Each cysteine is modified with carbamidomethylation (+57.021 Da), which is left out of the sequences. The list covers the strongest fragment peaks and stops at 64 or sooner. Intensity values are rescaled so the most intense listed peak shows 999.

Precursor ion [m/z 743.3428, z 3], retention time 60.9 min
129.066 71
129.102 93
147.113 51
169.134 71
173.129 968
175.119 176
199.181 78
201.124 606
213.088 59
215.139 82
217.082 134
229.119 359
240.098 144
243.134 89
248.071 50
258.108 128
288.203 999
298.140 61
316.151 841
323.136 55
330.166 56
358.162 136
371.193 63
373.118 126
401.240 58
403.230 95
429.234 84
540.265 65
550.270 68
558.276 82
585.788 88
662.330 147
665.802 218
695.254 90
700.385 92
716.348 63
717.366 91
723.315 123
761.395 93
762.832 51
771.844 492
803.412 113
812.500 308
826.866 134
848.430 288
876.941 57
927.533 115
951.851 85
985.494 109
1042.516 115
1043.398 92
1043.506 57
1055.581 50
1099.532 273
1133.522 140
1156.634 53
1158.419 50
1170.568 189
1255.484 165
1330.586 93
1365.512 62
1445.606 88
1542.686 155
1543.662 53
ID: SIDLEQPN(deam)CAGGHSVCVDLR 99%
Modified residues: deamidation on N8; Monoisotopic mass: 2226.9998 Da; Precursor error: +3.1 ppm; Intensity explained: 76%; Bonds covered: 17 of 19; Protein match: Integrin alpha-7 (ITGA7, Q13683); Species: Homo sapiens; Measured neutral mass: 2227.007 Da; Order not fixed by the main ion series: S1-I2, C16-V17
Peak labels: int(AG) (129.066); a2 (173.129); y1 (175.119); b2 (201.124); int(PN(deam)) (213.088); int(LE-CO) (215.139); int(ID) (229.119); int(EQ-H2O) (240.098); int(LE) (243.134); int(EQ) (258.108); y2 (288.203); b3-H2O (298.140); b3 (316.151); int(DLE) (358.162); int(LEQ) (371.193); int(PN(deam)C) (373.118); a4 (401.240); y3 (403.230); b4 (429.234); b5-H2O (540.265); y10++ (550.270); b5 (558.276); y11++ (585.788); y5 (662.330); y12++ (665.802); y13++ (723.315); y6 (761.395); y14-H2O++ (762.832); y14++ (771.844); y15-H2O++ (826.866); y7 (848.430); y8 (985.494); y9 (1042.516); y10 (1099.532); y11 (1170.568); y14 (1542.686)

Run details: Taxonomy: Homo sapiens. The sample: clinical group: histologically normal; time: adult; material: gallbladder; extract: basic reversed-phase peptide fractionation; method: basic reversed-phase fractionation, LTQ Orbitrap Elite; fraction: 02. Proteolysis: trypsin. The experiment used HCD for fragmentation.